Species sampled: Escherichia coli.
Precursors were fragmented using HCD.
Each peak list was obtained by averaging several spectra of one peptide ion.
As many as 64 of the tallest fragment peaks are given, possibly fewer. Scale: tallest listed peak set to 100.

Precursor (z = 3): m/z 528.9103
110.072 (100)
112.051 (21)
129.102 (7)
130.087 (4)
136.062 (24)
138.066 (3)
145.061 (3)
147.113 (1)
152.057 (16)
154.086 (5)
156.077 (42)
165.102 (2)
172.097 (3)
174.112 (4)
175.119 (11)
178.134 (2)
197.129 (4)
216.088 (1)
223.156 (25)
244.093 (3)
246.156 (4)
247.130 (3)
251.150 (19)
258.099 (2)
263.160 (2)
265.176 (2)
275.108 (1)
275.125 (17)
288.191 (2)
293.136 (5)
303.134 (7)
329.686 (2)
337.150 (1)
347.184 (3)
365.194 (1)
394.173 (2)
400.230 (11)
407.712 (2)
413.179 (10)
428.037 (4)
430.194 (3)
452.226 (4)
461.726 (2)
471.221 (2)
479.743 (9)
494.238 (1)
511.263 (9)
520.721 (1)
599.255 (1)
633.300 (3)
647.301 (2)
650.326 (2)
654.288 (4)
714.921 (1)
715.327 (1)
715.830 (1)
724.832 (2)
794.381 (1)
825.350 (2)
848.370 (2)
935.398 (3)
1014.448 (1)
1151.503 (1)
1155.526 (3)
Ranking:
1) HLNEGVSGHSHHHH: 99%
Modifications: none; Theoretical neutral mass: 1583.7090 Da; Bonds covered: 10 of 13; From protein: Zinc transporter ZitB (zitB, P75757); Residues whose order the peaks leave open: H1-L2, G5-V6, S10-H11
Fragment ions:
y1 156.077
y2 293.136
y3 430.194
y5 654.288
y7 848.370
y8 935.398
b2 251.150
b3 365.194
b4 494.238
b6 650.326
b8 794.381
b11 1155.526
b13^2 715.327
y1-H2O 138.066
y2-H2O 275.125
b3-H2O 347.184
b6-NH3 633.300
a2 223.156
int(SG) 145.061
int(NE) 244.093
imm(H) 110.072
b13^2 13C 715.830